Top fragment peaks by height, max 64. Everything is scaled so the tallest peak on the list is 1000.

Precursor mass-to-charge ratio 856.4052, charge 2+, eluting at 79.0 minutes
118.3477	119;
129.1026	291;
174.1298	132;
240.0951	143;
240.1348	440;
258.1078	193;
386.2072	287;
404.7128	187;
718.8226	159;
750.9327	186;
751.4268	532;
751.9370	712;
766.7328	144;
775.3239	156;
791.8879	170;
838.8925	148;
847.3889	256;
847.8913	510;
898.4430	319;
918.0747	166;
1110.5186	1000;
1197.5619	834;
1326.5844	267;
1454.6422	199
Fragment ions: y8 (898.4430) | y10 +PD (1110.5186) | y11 +S (1197.5619) | y12 +E (1326.5844) | y13 +Q (1454.6422) | y14^2 +K (791.8879) | b3 +EKQ (386.2072) | y13-H2O^2 (718.8226) | b2-H2O (240.1348) | parent-H2O^2 (847.3889) | parent-NH3^2 (847.8913) | internal-QE (258.1078)
Peptide call: EKQESPDAAFETGFR [highly likely]
Explained intensity: 61%
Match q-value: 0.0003
Source protein: RNA polymerase-associated protein LEO1 (LEO1, P38439)
Species: Saccharomyces cerevisiae
Measured neutral mass: 1710.796 Da
Order not shown by the fragments: P6-D7, A8-R15

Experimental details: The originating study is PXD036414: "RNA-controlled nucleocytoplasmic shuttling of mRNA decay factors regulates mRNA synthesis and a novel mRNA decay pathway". Source organism: Saccharomyces cerevisiae. Recorded for this sample: treatment: anti-FLAG pull-down (bait Xrn1-FLAG); extract: SDS-PAGE in-gel tryptic digest. Proteolysis was carried out with trypsin. Measured on Q Exactive (HCD).